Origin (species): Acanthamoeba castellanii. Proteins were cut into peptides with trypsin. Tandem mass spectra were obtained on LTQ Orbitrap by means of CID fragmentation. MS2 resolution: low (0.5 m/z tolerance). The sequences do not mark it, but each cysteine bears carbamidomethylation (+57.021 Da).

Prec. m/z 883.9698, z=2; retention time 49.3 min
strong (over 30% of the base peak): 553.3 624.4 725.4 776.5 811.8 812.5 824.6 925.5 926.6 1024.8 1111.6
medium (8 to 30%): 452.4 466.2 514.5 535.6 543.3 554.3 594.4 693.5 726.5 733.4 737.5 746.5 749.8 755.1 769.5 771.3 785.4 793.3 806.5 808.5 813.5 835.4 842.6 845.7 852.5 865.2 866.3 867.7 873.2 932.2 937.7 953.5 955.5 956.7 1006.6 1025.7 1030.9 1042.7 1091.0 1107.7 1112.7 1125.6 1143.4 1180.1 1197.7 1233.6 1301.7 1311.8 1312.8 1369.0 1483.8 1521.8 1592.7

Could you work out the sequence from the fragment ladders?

Taking the precursor at m/z 883.9698 with its charge of 2+, we get a neutral mass of 1765.925 Da.

y ions in order from the C-terminus, measured from water plus a proton (19.018):
y ion 466.2: +447.2 = an unassigned stretch
y ion 553.3: +87.1 = S
y ion 624.4: +71.1 = A
y ion 725.4: +101.0 = T
y ion 812.5: +87.1 = S
y ion 925.5: +113.0 = L/I
y ion 1024.8: +99.3 = V
y ion 1111.6: +86.8 = S
y ion 1311.8: +200.2 = possibly A + E, or L/I + S, or T + V
y ion 1483.8: +172.0 = possibly A + T, or D + G
Beyond the last y ion, up to the whole peptide (MH+): 283.1 = possibly P + W

b series read N-terminus first; origin at a proton (1.007):
b ion 543.3: +542.3 = an unassigned stretch
b ion 842.6: +299.3 = possibly L/I + W
b ion 955.5: +112.9 = L/I
b ion 1042.7: +87.2 = S
b ion 1301.7: +259.0 = possibly C(+57.02) + V, or K/Q + M
b ion 1521.8: +220.1 = possibly G + Y
b ion 1592.7: +70.9 = A
Step from the last b ion to MH+ less water: 156.2 = R

b 543.3 plus y 1311.8 differs from the neutral mass plus two protons by 87.2 = S
b 543.3 plus y 1111.6 differs from the neutral mass plus two protons by 113.0 = L/I

The steps fix [gap 283.1][gap 172.0]SLSVLSTAS[gap 220.1]AR, where a mass stands for residues that they leave open. L = Leu or Ile.

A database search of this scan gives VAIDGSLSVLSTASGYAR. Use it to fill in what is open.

The gap of 283.1 is VAI, calculated 283.190.
The gap of 172.0 is DG, calculated 172.048.
The gap of 220.1 is GY, calculated 220.085.
Total: 1765.921 Da calculated, 1765.925 Da from the precursor.

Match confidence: confident, 99%
Peaks accounted for: y(4)+ = 466.2, b(6)+ = 543.3, y(5)+ = 553.3, y(5)+ M+1 = 554.3, y(6)+ = 624.4, y(7)+ = 725.4, y(7)+ M+1 = 726.5, y(8)+ = 812.5, y(8)+ M+1 = 813.5, b(9)+ = 842.6, y(9)+ = 925.5, y(9)+ M+1 = 926.6, b(10)+ = 955.5, y(10)-H2O+ = 1006.6, y(10)+ = 1024.8, y(10)+ M+1 = 1025.7, b(11)+ = 1042.7, y(11)+ = 1111.6, y(11)+ M+1 = 1112.7, b(12)-H2O+ = 1125.6, b(14)+ = 1301.7, y(13)+ = 1311.8, y(15)+ = 1483.8, b(16)+ = 1521.8, b(17)+ = 1592.7